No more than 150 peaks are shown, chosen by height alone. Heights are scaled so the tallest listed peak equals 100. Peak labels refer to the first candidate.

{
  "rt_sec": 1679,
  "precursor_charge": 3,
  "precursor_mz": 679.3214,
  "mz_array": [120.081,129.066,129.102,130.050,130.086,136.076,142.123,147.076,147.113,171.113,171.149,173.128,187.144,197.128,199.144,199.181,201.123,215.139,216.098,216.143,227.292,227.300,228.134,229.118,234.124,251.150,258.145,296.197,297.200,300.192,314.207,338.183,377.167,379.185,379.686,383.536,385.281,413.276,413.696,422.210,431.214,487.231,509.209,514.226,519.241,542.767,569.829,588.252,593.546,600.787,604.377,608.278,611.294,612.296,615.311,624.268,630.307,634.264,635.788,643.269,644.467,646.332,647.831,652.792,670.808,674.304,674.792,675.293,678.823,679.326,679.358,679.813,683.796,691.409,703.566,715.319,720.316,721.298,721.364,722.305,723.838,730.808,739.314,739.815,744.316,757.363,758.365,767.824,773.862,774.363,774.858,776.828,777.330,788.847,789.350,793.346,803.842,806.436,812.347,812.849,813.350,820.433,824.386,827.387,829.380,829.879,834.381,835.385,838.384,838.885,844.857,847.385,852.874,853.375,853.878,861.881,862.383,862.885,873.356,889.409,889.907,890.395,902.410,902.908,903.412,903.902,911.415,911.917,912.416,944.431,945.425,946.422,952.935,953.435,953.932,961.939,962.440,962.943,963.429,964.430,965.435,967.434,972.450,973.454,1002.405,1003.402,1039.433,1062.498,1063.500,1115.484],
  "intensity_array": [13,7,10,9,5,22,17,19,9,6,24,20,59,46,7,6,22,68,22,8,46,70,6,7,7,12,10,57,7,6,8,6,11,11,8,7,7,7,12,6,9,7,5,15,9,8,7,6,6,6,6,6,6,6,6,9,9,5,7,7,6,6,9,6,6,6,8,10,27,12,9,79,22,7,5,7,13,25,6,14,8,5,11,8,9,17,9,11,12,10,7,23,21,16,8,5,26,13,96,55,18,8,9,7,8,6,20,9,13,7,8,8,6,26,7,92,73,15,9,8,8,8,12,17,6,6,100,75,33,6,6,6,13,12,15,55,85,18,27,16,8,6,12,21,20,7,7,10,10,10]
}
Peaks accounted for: y1-H2O+ 129.066, y1-NH3+ 130.050, y1+ 147.076, VA internal 171.113, VV-CO internal 171.149, TV-CO internal 173.128, a2+ 187.144, b2-H2O+ 197.128, VV internal 199.144, TV internal 201.123, b2+ 215.139, b2+ 13C 216.143, NI internal 228.134, b3-H2O+ 296.197, b3-H2O+ 13C 297.200, TVV internal 300.192, b3+ 314.207, y3+ 377.167, a4+ 385.281, b4+ 413.276, y4+ 514.226, y5+ 643.269, y11-H2O++ 674.792, y11-H2O++ 13C 675.293, precursor+++ 679.326, y11++ 683.796, y12-H2O++ 739.314, y12-H2O++ 13C 739.815, y6+ 744.316, y13-H2O++ 767.824, y13++ 776.828, y13++ 13C 777.330, y14++ 812.347, y14++ 13C 812.849, y14++ 13C2 813.350, y15-H2O++ 852.874, y15-NH3++ 853.375, y15-NH3++ 13C 853.878, y15++ 861.881, y15++ 13C 862.383, y15++ 13C2 862.885, y7+ 873.356, y16-H2O++ 902.410, y16-NH3++ 902.908, y16-NH3++ 13C 903.412, y16++ 911.415, y16++ 13C 911.917, y16++ 13C2 912.416, y17-H2O++ 952.935, y17-H2O++ 13C 953.435, y17-H2O++ 13C2 953.932, y17++ 961.939, y17++ 13C 962.440, y17++ 13C2 962.943, y8+ 1002.405, y8+ 13C 1003.402, y9+ 1115.484
Match: ITVVAGEHNIEETEHTEQ
Chance of being right: 0.99
Formula: C85H134N24O34; Monoisotopic mass: 2034.9494 Da; Error: -3.5 ppm; Explained intensity: 57%; From protein: Coagulation factor IX (F9, P00740); Observed mass: 2034.942 Da; Specificity: one end was not made by the enzyme; Residues whose order the peaks leave open: G6-E7, H8-N9, T16-E17

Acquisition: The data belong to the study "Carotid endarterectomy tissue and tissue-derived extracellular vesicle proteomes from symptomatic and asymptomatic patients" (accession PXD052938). Sample species: Homo sapiens. Tissue was pulverised and extracted in RIPA buffer. EVs were isolated by collagenase digestion, size exclusion chromatography and density gradient ultracentrifugation. Digestion used the PreOmics iST kit (Lys-C/trypsin). Label-free LC-MS/MS was run on an Orbitrap Exploris 480. Cleaved with trypsin. Acquired on Orbitrap Exploris 480 with HCD.